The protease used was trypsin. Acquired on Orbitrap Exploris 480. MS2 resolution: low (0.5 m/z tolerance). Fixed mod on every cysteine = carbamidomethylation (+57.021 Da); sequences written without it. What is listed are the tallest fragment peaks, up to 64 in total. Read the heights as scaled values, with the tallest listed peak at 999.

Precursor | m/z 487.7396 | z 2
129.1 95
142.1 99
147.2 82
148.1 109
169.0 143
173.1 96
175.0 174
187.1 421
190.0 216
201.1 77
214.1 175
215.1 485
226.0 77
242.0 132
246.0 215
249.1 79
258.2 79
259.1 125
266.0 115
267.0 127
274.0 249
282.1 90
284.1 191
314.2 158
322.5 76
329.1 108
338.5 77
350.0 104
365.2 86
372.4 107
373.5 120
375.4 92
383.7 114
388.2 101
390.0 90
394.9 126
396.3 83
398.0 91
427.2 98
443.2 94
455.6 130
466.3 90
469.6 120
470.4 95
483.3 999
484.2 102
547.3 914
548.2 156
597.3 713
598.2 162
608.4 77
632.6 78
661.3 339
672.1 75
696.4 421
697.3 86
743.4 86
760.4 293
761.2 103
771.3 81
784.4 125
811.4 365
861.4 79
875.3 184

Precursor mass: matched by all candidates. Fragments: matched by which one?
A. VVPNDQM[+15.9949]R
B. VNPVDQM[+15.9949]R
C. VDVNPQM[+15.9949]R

Choice C (VDVNPQM[+15.9949]R). For the b and y ions, the match counts are 4 for A, 5 for B and 9 for C.

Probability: 99%
Matched peaks: 175.0: y1, 547.3: y4, 661.3: y5, 760.4: y6, 875.3: y7, 215.1: b2, 314.2: b3, 743.4: y6-NH3, 187.1: a2, 548.2: y4 M+1, 761.2: y6 M+1